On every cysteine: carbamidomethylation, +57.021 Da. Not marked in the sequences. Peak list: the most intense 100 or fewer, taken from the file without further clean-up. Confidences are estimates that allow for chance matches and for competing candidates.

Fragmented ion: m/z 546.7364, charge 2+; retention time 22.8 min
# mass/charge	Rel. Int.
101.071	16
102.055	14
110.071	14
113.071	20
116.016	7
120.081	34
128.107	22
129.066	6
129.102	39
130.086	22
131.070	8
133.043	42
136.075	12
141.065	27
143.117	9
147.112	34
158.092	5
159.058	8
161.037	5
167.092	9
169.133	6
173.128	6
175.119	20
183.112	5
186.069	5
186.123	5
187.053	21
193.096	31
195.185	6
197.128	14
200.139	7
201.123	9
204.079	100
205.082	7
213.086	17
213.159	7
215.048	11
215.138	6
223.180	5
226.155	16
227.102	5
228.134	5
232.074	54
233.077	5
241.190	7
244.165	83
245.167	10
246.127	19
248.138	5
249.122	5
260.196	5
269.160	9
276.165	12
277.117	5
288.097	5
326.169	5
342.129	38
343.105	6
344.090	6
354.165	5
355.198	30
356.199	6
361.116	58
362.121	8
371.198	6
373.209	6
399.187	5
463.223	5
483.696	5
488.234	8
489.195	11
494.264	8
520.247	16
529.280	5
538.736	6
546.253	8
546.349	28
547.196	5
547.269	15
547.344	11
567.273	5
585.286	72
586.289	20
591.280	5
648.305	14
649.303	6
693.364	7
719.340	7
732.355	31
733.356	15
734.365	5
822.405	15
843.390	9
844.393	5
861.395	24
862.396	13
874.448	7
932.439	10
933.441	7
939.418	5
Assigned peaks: 147.112 = y1+ +K | 244.165 = y2+ +P | 373.209 = y3+ +E | 488.234 = y4+ +D | 585.286 = y5+ +P | 732.355 = y6+ +F | 861.395 = y7+ +E | 932.439 = y8+ +A | 232.074 = b2+ +CA | 361.116 = b3+ +E | 129.102 = y1-H2O+ | 130.086 = y1-NH3+ | 226.155 = y2-H2O+ | 355.198 = y3-H2O+ | 567.273 = y5-H2O+ | 843.390 = y7-H2O+ | 343.105 = b3-H2O+ | 133.043 = a1+ | 204.079 = a2+ | 213.086 = internal-PD | 227.102 = internal-EP | 249.122 = internal-EF-CO | 277.117 = internal-EF | 342.129 = internal-PDE | 489.195 = internal-EFPD | 102.055 = E immonium | 120.081 = F immonium | 205.082 = a2+ M+1 | 233.077 = b2+ M+1 | 245.167 = y2+ M+1 | 356.199 = y3-H2O+ M+1 | 362.121 = b3+ M+1 | 586.289 = y5+ M+1 | 733.356 = y6+ M+1 | 734.365 = y6+ M+2 | 844.393 = y7-H2O+ M+1 | 862.396 = y7+ M+1 | 933.441 = y8+ M+1
Possible sequences: {"CAEFPDEPK": "confident, 99%"}
Modifications: only the fixed ones
Formula: C47H69N11O17S
Monoisotopic mass: 1091.4594 Da
Explained intensity: 59%
Cleavages seen: 8 of 8
Source protein: Prolyl endopeptidase (PREP, P48147)
Location: 225-233
Observed mass: 1091.458 Da
Order not shown by the fragments: none

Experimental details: The specimen is from Homo sapiens. The sample: run type: fraction series; strain: MHCC97H; material: cells; health: hepatocellular carcinoma; method: Q Exactive, data-dependent LC-MS/MS. Fragmented by HCD.